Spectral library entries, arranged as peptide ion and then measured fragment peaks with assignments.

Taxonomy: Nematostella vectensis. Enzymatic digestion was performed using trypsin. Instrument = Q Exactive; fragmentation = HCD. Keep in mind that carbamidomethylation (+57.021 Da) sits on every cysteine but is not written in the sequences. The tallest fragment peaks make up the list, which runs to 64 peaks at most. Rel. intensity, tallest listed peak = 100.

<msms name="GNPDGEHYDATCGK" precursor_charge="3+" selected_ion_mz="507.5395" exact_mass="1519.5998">
<mz>110.072 115.051 127.050 129.102 130.086 133.043 136.076 138.019 140.047 144.077 147.113 155.045 167.082 172.072 175.072 185.092 186.123 204.134 213.087 224.103 232.140 252.098 254.610 268.609 270.108 279.097 308.603 324.129 364.164 371.155 399.150 407.653 439.156 443.171 444.515 450.519 465.214 471.179 476.202 477.182 498.178 536.248 551.715 560.232 569.235 602.221 609.231 609.744 617.743 626.748 631.739 633.265 635.763 651.277 666.266 675.274 699.267 717.248 763.358 814.336 885.332 951.395 968.360 1252.500</mz>
<h>34 10 87 41 13 8 52 11 7 10 19 61 3 64 3 14 10 28 19 10 4 7 12 14 9 5 4 12 26 5 13 15 6 4 15 100 15 6 35 21 10 21 4 5 53 8 6 3 11 82 4 4 7 45 22 95 4 4 7 36 6 16 3 4</h>
<annotation>"imm H" "" "" "y1-H2O" "y1-NH3" "imm C(cam)" "imm Y" "" "" "a2" "y1" "b2-NH3" "" "b2" "" "int(PD-CO)" "y2-H2O" "y2" "int(PD)" "y4-H2O 2+" "" "b3-NH3" "" "" "int(PDG)" "int(YD)" "" "int(GEH)" "y3" "" "int(PDGE)" "" "int(DGEH)" "" "" "y12 3+" "y4" "" "y8 2+" "" "" "y5" "" "y10-H2O 2+" "y10 2+" "" "" "" "y11-H2O 2+" "y11 2+" "" "y6-H2O" "" "y6" "y12-H2O 2+" "y12 2+" "" "" "" "y7" "" "y8" "" "y11"</annotation>
</msms>
Estimated probability: 99%

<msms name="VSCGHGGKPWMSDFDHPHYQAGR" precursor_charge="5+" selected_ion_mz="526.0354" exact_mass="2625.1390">
<mz>195.088 207.124 213.033 235.119 248.070 256.144 258.144 284.139 303.177 366.182 371.175 388.255 414.155 414.709 431.234 435.246 442.151 470.213 474.235 483.238 484.210 511.735 517.275 517.769 535.323 549.734 556.506 556.755 570.759 571.008 594.299 610.765 611.017 614.285 615.273 628.022 628.272 628.521 632.525 632.775 633.025 636.269 636.370 671.801 684.287 695.984 715.314 731.358 741.669 749.323 760.677 761.010 764.432 780.836 781.826 782.312 828.411 836.336 850.339 866.416 873.870 879.459 922.401 922.902</mz>
<h>12 5 6 23 8 9 6 13 11 18 7 8 9 55 16 20 9 8 19 20 7 9 9 7 9 6 9 9 9 9 38 16 20 15 13 9 12 15 62 100 71 6 18 11 15 11 34 19 9 5 13 23 10 30 19 13 39 6 10 8 7 37 15 19</h>
<annotation>"" "" "" "" "" "" "" "" "y3" "y6 2+" "" "" "" "y7 2+" "y4" "" "int(SCGH)" "" "" "y8 2+" "" "" "" "" "" "" "" "" "" "" "y5" "" "" "y10 2+" "y15 3+" "" "" "" "" "" "" "" "" "y11 2+" "" "y18 3+" "y12 2+" "y6" "y19 3+" "" "y20 3+" "y20 3+ isotope" "" "y13 2+" "" "" "y7" "" "" "" "y14 2+" "" "y15 2+" "y15 2+ isotope"</annotation>
</msms>
Estimated probability: 99%